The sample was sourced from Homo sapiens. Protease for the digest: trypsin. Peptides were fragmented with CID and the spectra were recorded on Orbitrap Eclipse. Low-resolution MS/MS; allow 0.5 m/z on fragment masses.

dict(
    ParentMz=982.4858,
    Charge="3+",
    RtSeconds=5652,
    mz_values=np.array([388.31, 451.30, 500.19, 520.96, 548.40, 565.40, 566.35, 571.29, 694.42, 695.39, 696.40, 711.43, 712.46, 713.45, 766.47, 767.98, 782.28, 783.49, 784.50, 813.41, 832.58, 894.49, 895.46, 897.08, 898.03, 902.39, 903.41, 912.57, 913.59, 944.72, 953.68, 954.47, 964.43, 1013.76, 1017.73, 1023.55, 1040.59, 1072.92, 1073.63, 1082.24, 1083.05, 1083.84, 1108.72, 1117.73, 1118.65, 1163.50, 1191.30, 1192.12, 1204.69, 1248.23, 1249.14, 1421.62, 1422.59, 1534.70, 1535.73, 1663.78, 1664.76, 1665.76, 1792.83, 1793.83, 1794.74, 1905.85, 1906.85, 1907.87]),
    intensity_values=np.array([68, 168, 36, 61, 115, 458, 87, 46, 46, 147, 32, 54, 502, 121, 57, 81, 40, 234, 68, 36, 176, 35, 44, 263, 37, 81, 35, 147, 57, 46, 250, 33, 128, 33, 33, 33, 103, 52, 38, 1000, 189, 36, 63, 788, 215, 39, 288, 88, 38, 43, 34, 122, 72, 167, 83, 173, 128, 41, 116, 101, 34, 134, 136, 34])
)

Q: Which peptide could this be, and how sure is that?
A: [Acetyl]-MENSTTTISREELEELQEAFNK[TMTpro]
Reliability: firm, 99%

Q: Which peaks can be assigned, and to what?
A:
ion	m/z
y1	451.30
y6^2	520.96
y2-17	548.40
y2	565.40
y2 isotope	566.35
y3-18	694.42
y3-17	695.39
y3-17 isotope	696.40
b12^2	711.43
y3	712.46
y3 isotope	713.45
y4-17	766.47
b13^2	767.98
y4	783.49
y4 isotope	784.50
b14^2	832.58
y5-18	894.49
y5-17	895.46
b15^2	897.08
b8-18	902.39
y5	912.57
y5 isotope	913.59
b16^2	953.68
y14^2	1013.76
b17^2	1017.73
y6-17	1023.55
y6	1040.59
b18-18^2	1072.92
b18^2	1082.24
b19-18^2	1108.72
b19^2	1117.73
b10	1163.50
b20^2	1191.30
b21^2	1248.23
b12	1421.62
b12 isotope	1422.59
b13	1534.70
b13 isotope	1535.73
b14	1663.78
b14 isotope	1664.76
b15	1792.83
b15 isotope	1793.83
b16	1905.85
b16 isotope	1906.85

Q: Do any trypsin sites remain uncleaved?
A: Yes, 1; the enzyme did not cut after R10.

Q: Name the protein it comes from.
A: Plastin-1 (PLS1, Q14651), residues 1 to 22.